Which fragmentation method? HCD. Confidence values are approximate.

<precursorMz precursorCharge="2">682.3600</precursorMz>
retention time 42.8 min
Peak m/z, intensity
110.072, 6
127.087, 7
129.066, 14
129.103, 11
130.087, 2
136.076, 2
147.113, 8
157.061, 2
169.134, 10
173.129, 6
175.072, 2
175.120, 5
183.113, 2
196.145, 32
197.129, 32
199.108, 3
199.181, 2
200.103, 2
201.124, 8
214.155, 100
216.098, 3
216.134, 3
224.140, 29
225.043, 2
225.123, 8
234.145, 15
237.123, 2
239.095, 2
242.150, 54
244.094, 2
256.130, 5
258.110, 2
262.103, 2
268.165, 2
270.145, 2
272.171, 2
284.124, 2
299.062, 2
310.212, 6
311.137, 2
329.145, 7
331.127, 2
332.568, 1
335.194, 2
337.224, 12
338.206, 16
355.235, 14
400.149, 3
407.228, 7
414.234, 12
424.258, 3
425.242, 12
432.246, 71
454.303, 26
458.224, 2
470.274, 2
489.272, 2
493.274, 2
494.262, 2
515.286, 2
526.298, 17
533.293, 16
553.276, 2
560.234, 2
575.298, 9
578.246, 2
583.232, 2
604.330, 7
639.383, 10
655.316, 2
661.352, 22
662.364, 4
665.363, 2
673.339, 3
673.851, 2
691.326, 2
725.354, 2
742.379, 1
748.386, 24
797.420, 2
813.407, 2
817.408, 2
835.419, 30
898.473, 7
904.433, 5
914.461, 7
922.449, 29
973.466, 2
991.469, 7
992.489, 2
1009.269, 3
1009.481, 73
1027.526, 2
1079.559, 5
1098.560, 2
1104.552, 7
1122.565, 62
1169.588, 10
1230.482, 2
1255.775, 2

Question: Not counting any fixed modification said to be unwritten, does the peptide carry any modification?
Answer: No, nothing to report.

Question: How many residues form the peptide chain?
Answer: Number of residues: 14.

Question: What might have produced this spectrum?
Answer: QIISSSSGATPTSK
Match confidence: 99%
Competing matches: none

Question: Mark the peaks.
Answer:
| m/z | ion |
|---|---|
| 147.113 | y1 |
| 234.145 | y2 |
| 335.194 | y3 |
| 432.246 | y4 |
| 533.293 | y5 |
| 604.330 | y6 |
| 661.352 | y7 |
| 748.386 | y8 |
| 835.419 | y9 |
| 922.449 | y10 |
| 1009.481 | y11 |
| 1122.565 | y12 |
| 242.150 | b2 |
| 355.235 | b3 |
| 129.103 | y1-H2O |
| 130.087 | y1-NH3 |
| 216.134 | y2-H2O |
| 414.234 | y4-H2O |
| 515.286 | y5-H2O |
| 817.408 | y9-H2O |
| 904.433 | y10-H2O |
| 991.469 | y11-H2O |
| 1104.552 | y12-H2O |
| 553.276 | y12-NH3++ |
| 224.140 | b2-H2O |
| 225.123 | b2-NH3 |
| 337.224 | b3-H2O |
| 338.206 | b3-NH3 |
| 424.258 | b4-H2O |
| 425.242 | b4-NH3 |
| 742.379 | b8-H2O |
| 813.407 | b9-H2O |
| 914.461 | b10-H2O |
| 214.155 | a2 |
| 673.851 | p-NH3++ |
| 129.066 | int. GA |
| 157.061 | int. SS-H2O |
| 173.129 | int. IS-CO |
| 175.072 | int. SS |
| 183.113 | int. IS-H2O |
| 199.108 | int. TP |
| 201.124 | int. IS |
| 216.098 | int. SGA |
| 244.094 | int. SSS-H2O |
| 262.103 | int. SSS |
| 270.145 | int. ATP |